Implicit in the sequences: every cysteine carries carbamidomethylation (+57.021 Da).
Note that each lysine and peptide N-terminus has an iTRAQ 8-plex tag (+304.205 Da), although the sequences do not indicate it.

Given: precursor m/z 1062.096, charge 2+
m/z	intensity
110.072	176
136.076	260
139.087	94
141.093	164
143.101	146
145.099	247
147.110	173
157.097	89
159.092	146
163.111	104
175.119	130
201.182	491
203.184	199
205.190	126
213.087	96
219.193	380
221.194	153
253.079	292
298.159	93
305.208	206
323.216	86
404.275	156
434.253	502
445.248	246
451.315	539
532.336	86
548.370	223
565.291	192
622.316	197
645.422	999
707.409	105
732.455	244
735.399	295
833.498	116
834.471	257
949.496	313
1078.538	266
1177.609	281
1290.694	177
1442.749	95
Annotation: 434.253: b1; 451.315: y1; 548.370: y2; 565.291: b2; 622.316: b3; 645.422: y3; 707.409: a4; 732.455: y4; 735.399: b4; 833.498: y5; 834.471: b5; 949.496: b6; 1078.538: b7; 1177.609: b8; 1290.694: b9
What it could be:
  EMGLVDEVLTSPPK	almost certain, 99%
Modified residues: only the fixed ones
Calculated monoisotopic mass: 2122.1805 Da
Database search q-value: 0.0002
Source protein: ATP-dependent Clp protease proteolytic subunit (C7M84_001881, A0A3R7PWL4)
Residues: 102-115
Protein's organism: Penaeus vannamei
Measured neutral mass: 2122.177 Da

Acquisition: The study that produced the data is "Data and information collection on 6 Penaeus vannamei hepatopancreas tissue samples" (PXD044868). The sample was taken from Penaeus vannamei. Sample conditions: material: hepatopancreas; treatment: white spot syndrome virus infection; time: 12 h post infection. Digestion enzyme: trypsin. The instrument used was Q Exactive HF.